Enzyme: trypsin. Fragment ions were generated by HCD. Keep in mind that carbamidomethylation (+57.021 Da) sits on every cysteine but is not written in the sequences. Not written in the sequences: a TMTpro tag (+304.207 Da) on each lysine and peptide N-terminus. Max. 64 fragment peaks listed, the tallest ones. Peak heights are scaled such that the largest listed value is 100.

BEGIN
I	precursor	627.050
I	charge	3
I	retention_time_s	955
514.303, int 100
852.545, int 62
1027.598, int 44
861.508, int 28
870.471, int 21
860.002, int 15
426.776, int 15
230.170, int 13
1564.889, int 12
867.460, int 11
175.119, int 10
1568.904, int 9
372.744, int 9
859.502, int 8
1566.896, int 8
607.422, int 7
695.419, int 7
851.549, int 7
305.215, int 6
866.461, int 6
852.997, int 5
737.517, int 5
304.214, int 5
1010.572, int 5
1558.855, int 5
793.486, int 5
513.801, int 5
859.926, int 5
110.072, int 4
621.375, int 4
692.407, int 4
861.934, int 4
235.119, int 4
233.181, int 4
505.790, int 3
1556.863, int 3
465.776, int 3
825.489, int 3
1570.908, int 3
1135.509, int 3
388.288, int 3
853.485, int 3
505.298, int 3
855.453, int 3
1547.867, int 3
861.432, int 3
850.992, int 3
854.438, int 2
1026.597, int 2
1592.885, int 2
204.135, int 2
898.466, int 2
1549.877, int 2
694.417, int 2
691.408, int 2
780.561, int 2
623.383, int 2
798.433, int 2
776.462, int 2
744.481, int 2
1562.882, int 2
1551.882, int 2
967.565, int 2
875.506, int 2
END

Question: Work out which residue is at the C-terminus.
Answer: The residue is arginine (R).

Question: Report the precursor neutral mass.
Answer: Subtract 1.00728 from the m/z and multiply the result by 3: 1878.128 Da.

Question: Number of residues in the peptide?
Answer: 8 amino acid residues.

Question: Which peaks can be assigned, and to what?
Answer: y(1) +R 175.119 | y(2) +K 607.422 | y(2)^2 304.214 | y(4) +GE 793.486 | y(5)^2 +H 465.776 | y(6) +P 1027.598 | y(6)^2 514.303 | b(1) +K 737.517 | b(2) +D 852.545 | b(2)^2 426.776 | y(4)-17 776.462 | y(6)-17 1010.572 | y(6)-18^2 505.298 | y(6)-17^2 505.790 | p-17^3 621.375 | internal-PH 235.119 | internal-PHGEK 853.485 | immonium H 110.072 | intact tag 305.215

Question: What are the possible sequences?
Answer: KDPHGEKR
ID confidence: 0.99
Other contenders: nothing close

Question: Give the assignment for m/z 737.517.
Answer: The peak at m/z 737.517 comes from b(1), that is, the first residue (K), charge 1+.

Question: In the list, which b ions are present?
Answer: b1 and b2.

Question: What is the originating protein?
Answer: Death-inducer obliterator 1 (DIDO1, Q9BTC0, Homo sapiens), residues 1846 to 1853.

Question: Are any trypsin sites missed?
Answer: 2 missed: after K1 and K7.